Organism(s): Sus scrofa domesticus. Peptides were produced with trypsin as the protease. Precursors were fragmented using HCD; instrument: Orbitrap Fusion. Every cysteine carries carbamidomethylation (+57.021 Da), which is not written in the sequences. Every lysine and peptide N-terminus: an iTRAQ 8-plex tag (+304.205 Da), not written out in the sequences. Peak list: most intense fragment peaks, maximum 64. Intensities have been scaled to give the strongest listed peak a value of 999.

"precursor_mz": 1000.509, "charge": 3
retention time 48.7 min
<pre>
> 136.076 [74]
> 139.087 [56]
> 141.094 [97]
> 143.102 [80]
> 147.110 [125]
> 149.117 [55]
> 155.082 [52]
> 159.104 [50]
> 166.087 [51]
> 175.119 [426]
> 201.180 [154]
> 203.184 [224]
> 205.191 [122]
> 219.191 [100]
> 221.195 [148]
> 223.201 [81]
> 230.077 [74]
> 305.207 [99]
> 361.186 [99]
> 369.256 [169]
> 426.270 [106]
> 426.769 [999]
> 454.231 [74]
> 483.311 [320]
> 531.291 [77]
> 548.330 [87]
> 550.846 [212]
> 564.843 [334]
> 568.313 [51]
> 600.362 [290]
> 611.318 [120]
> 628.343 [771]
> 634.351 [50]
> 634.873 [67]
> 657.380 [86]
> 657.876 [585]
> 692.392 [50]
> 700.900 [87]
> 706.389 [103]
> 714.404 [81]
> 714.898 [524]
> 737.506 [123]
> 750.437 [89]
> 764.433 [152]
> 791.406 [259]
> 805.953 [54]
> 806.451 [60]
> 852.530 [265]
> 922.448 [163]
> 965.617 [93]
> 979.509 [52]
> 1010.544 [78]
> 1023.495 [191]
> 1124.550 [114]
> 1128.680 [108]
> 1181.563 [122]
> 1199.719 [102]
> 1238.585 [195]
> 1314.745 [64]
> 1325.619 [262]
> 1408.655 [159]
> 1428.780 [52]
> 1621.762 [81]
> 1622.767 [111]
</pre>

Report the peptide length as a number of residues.
22 residues long.

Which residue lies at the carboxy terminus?
Arginine [R].

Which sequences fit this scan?
1) KDLYAN[+0.9840]NVM[+15.9949]SGGTTMYPGIADR | strong, 95%

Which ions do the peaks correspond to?
136.076 Y immonium | 155.082 PG internal | 175.119 y1+ | 230.077 N[+0.9840]N internal | 361.186 y3+ | 369.256 b1++ | 426.769 b2++ | 454.231 PGIAD internal | 483.311 b3++ | 531.291 y5+ | 564.843 b4++ | 600.362 b5++ | 611.318 y6-NH3+ | 628.343 y6+ | 657.876 b6++ | 706.389 b7-NH3++ | 714.898 b7++ | 737.506 b1+ | 764.433 b8++ | 791.406 y7+ | 852.530 b2+ | 922.448 y8+ | 965.617 b3+ | 1023.495 y9+ | 1124.550 y10+ | 1128.680 b4+ | 1181.563 y11+ | 1199.719 b5+ | 1238.585 y12+ | 1314.745 b6+ | 1325.619 y13+ | 1408.655 y14-CH4SO+ | 1428.780 b7+ | 1621.762 y16-CH4SO+ | 1622.767 y16-CH4SO+ M+1